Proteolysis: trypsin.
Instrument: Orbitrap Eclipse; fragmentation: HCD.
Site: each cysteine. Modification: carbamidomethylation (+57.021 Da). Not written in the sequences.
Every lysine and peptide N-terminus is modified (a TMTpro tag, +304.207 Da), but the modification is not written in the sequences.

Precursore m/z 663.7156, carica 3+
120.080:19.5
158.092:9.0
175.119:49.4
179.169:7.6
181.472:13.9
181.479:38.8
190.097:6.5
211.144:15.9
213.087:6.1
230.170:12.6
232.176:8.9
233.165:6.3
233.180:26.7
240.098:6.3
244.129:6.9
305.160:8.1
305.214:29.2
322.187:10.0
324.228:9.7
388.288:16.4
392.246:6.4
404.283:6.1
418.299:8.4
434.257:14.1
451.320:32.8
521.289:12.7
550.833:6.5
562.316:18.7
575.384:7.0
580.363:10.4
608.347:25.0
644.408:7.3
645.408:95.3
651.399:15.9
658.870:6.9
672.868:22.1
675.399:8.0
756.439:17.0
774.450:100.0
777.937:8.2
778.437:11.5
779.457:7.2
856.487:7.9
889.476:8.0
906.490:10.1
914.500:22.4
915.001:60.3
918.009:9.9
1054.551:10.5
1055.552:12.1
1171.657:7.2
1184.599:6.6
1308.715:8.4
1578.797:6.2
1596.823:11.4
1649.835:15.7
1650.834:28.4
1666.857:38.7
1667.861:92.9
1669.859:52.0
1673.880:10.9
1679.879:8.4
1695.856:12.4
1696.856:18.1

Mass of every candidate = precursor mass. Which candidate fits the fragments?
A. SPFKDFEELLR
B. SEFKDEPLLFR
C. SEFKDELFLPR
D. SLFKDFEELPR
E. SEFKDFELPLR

Pick B, SEFKDEPLLFR. b and y ions matched to peaks: 2 for A, 11 for B, 9 for C, 2 for D and 7 for E.

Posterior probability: 99%
Explained peaks:
774.450  y6
645.408  y5
175.119  y1
305.214  intact tag
608.347  b5²⁺
672.868  b6²⁺
120.080  imm(F)
756.439  y6-H2O
521.289  b2
778.437  b8²⁺ isotope
322.187  y2
324.228  int PLL
158.092  y1-NH3
777.937  b8²⁺
305.160  y2-NH3
889.476  y7
550.833  b4²⁺
392.246  b1